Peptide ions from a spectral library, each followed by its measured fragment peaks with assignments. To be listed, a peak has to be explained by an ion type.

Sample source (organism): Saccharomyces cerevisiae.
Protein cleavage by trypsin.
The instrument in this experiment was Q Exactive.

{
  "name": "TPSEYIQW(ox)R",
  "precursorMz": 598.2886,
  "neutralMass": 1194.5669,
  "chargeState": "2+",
  "mz_values": [84.044,86.097,102.055,136.075,157.096,158.092,171.112,175.118,185.091,189.086,199.107,217.080,268.128,286.138,293.111,296.122,314.135,359.180,362.133,377.191,380.143,397.172,415.182,477.193,488.226,505.249,547.763,618.332,781.394,892.420,910.434,979.457,997.468,1094.516],
  "intensity_values": [8,28,6,36,12,5,44,20,14,6,29,9,8,6,5,9,10,26,5,12,9,8,8,7,6,35,25,43,64,5,33,8,100,11],
  "ion": ["imm. E-H2O","imm. L/I","imm. E","imm. Y","internal PS-CO","y1-NH3","a2","y1","internal PS","internal SE-CO","b2","internal SE","b3-H2O","b3","internal EY","internal PSE-H2O","internal PSE","y2-H2O","internal SEY-H2O","y2","internal SEY","b4-H2O","b4","internal PSEY","y3-NH3","y3","y8++","y4","y5","y6-H2O","y6","y7-H2O","y7","y8"]
}
Match probability: 0.90